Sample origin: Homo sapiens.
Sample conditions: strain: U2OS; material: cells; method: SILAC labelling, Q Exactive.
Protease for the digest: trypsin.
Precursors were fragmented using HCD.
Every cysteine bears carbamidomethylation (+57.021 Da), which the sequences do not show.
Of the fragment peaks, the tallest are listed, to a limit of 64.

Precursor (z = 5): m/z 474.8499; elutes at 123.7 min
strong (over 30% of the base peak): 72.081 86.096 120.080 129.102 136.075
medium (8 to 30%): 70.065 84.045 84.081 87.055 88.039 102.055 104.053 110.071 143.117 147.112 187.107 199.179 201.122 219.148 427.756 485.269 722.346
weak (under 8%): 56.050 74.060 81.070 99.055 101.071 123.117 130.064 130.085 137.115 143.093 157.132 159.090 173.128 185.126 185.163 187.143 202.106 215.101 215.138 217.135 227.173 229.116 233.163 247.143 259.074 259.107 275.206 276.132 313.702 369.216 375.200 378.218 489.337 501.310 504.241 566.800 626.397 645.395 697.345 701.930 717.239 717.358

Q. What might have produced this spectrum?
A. VFQEFIKMTNYDVEHTIKK (confidence 99%)

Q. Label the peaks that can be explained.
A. immonium V = 72.08 | y1^2 = 74.06 | immonium E-H2O = 84.05 | immonium K-NH3 = 84.08 | immonium L/I = 86.10 | immonium N = 87.06 | immonium D = 88.04 | immonium Q = 101.07 | immonium E = 102.06 | immonium M = 104.05 | immonium H = 110.07 | immonium F = 120.08 | y1-H2O = 129.10 | y1-NH3 = 130.09 | immonium Y = 136.08 | y1 = 147.11 | internal DV-CO = 187.11 | internal TI-CO = 187.14 | internal VE-CO = 201.12 | internal DV = 215.10 | internal TI = 215.14 | a2 = 219.15 | internal VE = 229.12 | b2 = 247.14 | y2 = 275.21 | internal FQ = 276.13 | y5^2 = 313.70 | y6-H2O^2 = 369.22 | b3 = 375.20 | y6^2 = 378.22 | y7^2 = 427.76 | y8^2 = 485.27 | y4 = 489.34 | b4 = 504.24 | y9^2 = 566.80 | y5 = 626.40

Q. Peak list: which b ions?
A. b2, b3 and b4.